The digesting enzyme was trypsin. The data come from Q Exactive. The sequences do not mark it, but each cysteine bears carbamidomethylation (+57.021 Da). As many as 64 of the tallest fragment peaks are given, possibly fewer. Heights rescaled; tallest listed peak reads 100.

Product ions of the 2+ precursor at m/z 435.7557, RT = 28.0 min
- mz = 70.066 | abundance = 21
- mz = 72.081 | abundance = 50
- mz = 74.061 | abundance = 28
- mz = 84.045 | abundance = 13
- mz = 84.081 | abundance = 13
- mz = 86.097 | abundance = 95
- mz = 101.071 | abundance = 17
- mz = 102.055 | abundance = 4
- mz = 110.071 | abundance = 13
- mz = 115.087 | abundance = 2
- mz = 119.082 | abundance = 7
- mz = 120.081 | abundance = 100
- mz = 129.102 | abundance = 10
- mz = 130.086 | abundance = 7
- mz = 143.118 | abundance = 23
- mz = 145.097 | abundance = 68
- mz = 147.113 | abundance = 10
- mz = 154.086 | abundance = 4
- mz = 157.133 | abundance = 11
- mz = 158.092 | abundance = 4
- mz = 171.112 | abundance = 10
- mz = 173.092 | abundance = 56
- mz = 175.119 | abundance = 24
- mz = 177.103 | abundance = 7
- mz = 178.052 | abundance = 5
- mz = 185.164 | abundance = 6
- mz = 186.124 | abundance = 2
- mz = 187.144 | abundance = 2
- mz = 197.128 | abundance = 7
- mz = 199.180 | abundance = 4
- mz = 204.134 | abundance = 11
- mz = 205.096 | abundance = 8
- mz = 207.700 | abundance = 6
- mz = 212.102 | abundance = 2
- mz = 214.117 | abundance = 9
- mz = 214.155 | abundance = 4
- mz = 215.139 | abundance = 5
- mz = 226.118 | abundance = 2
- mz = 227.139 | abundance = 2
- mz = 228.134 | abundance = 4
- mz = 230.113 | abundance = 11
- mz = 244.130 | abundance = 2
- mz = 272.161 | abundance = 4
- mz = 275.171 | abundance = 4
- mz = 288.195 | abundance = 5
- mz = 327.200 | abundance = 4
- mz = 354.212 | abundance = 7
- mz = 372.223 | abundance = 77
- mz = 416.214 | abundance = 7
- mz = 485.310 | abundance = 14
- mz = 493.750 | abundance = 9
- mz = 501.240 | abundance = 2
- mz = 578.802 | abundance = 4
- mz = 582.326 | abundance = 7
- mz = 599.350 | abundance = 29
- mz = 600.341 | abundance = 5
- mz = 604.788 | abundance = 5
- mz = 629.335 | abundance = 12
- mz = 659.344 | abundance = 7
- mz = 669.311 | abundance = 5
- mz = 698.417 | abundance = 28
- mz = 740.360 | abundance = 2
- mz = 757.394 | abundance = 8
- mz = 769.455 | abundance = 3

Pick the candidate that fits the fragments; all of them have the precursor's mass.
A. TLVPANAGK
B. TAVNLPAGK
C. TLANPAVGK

TAVNLPAGK (B). Matches (b and y ions) = 5 for A, 10 for B and 4 for C.

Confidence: firm, 99%
Explained peaks:
86.097 → imm(L/I)
372.223 → y4
145.097 → a2
173.092 → b2
72.081 → imm(V)
599.350 → y6
74.061 → a1
698.417 → y7
143.118 → internal AV-CO
70.066 → imm(P)
485.310 → y5
84.081 → imm(K-NH3)
204.134 → y2
171.112 → internal AV
129.102 → y1-H2O
147.113 → y1
214.117 → internal VN
582.326 → y6-NH3
130.086 → y1-NH3
354.212 → y4-H2O
272.161 → b3
275.171 → y3
228.134 → internal NL
327.200 → internal VNL
769.455 → y8
226.118 → internal PAG
186.124 → y2-H2O